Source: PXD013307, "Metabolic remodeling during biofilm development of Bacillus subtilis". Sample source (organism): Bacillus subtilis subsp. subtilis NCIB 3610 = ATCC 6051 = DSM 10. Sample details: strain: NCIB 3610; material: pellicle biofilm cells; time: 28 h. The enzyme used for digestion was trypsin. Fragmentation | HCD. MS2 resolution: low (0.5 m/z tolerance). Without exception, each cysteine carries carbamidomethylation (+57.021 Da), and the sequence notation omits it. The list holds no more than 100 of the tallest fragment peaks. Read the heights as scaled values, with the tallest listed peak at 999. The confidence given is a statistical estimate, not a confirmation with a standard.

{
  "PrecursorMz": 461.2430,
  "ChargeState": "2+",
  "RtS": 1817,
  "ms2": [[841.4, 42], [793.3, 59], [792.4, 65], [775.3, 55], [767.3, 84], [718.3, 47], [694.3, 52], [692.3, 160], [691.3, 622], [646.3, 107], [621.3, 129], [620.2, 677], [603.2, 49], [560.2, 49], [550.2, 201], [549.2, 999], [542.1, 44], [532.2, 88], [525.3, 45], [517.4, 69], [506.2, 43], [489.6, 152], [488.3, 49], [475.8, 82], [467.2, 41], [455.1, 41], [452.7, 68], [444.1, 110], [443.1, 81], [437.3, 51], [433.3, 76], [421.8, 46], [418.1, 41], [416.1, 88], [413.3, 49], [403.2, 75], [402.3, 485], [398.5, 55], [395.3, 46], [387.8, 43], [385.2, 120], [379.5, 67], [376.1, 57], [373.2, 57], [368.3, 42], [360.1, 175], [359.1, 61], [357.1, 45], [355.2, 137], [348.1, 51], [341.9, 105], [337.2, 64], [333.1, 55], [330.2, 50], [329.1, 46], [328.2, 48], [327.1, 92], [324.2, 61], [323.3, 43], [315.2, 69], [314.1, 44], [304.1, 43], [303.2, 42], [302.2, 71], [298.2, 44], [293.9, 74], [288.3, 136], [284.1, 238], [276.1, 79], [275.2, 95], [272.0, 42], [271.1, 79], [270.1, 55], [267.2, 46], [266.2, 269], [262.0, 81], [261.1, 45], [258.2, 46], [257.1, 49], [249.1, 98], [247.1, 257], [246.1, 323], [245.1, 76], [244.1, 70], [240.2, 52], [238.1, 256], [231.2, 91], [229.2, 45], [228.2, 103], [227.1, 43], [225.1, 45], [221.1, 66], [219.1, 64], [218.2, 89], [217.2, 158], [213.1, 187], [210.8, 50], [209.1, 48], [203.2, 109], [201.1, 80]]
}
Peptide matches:
#1 ETAAFNLR | confident
Modified residues: none; Monoisotopic mass: 920.4716 Da; Explained intensity: 41%; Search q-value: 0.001; Source protein: UPF0354 protein YtpQ (ytpQ, O34496); Residues: 150-157
Fragment annotation: {"270.1": "y2-H2O", "271.1": "y2-NH3", "275.2": "y4++", "284.1": "b3-H2O", "288.3": "y2", "355.2": "b4-H2O", "373.2": "b4", "402.3": "y3", "403.2": "y3 13C", "532.2": "y4-NH3", "549.2": "y4", "550.2": "y4 13C", "620.2": "y5", "621.3": "y5 13C", "691.3": "y6", "692.3": "y6 13C", "775.3": "y7-NH3", "792.4": "y7"}